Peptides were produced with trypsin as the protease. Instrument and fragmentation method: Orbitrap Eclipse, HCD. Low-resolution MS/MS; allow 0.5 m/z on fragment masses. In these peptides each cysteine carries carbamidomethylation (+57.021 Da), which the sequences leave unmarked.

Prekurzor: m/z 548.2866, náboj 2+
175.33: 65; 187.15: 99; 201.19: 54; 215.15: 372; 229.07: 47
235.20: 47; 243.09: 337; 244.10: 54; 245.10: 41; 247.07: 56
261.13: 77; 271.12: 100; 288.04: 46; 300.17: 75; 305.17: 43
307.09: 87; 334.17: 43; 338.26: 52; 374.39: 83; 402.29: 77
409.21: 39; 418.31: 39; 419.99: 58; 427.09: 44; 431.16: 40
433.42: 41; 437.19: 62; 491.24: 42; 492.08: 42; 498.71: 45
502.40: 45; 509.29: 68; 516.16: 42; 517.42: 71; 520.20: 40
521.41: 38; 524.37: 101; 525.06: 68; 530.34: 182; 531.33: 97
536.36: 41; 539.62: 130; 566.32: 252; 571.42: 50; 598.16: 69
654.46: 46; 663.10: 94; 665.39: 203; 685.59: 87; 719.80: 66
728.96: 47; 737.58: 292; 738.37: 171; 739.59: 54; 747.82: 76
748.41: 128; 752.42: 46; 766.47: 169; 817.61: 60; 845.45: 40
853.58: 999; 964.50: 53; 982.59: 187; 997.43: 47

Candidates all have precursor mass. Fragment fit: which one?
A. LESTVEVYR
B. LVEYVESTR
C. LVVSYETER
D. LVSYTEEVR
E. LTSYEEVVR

A. The counts of b and y ions that match are 13 for A, 4 for B, 3 for C, 4 for D and 5 for E.

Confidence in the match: 99%
Peaks accounted for: 338.26 y2, 437.19 y3, 566.32 y4, 665.39 y5, 766.47 y6, 853.58 y7, 982.59 y8, 243.09 b2, 530.34 b5, 748.41 y6-H2O, 964.50 y8-H2O, 215.15 a2, 539.62 p-H2O++